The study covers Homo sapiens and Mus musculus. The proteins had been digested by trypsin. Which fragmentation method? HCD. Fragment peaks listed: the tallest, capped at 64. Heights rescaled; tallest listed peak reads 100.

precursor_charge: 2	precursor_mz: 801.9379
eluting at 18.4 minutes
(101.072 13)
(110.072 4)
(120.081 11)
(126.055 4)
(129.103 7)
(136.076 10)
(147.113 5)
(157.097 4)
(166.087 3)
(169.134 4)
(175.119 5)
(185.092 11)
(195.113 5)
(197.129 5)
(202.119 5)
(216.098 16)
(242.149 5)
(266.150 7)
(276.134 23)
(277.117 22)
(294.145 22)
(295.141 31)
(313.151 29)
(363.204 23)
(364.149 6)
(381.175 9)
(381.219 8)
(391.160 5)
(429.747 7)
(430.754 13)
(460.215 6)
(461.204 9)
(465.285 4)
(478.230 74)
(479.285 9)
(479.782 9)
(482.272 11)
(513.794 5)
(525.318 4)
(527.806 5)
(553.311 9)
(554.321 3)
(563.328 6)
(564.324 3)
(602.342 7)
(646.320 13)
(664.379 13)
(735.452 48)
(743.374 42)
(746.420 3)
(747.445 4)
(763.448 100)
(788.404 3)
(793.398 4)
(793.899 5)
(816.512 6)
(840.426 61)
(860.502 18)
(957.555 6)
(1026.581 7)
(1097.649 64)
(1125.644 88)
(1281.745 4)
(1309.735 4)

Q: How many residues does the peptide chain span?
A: 15 residues in total.

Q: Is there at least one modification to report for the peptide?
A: Negative.

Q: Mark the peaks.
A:
- 166.087: y1
- 294.145: y2
- 381.175: y3
- 478.230: y4
- 646.320: y6
- 743.374: y7
- 840.426: y8
- 197.129: b2
- 482.272: b4
- 553.311: b5
- 763.448: b7
- 860.502: b8
- 430.754: b8(2+)
- 957.555: b9
- 479.285: b9(2+)
- 527.806: b10(2+)
- 1125.644: b11
- 563.328: b11(2+)
- 1309.735: b13
- 276.134: y2-H2O
- 277.117: y2-NH3
- 364.149: y3-NH3
- 460.215: y4-H2O
- 461.204: y4-NH3
- 746.420: b7-NH3
- 554.321: b11-H2O(2+)
- 169.134: a2
- 525.318: a5
- 735.452: a7
- 1097.649: a11
- 157.097: int(PS-CO)
- 185.092: int(PS)
- 195.113: int(PP)
- 216.098: int(SQ)
- 266.150: int(PPA)
- 295.141: int(PSQ-H2O)
- 313.151: int(PSQ)
- 363.204: int(PPPA)
- 664.379: int(PERAPL)
- 101.072: imm Q
- 120.081: imm F

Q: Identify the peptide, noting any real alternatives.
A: VPERAPLPPPAPSQF
Confidence: 99%

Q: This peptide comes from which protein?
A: Neurosecretory protein VGF (VGF, O15240, Homo sapiens), residues 217 to 231.

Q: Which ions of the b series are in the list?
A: b2, b4, b5, b7, b8, b9, b10, b11 and b13.

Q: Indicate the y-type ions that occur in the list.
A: y1, y2, y3, y4, y6, y7 and y8.

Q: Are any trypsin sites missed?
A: 1 found, after R4.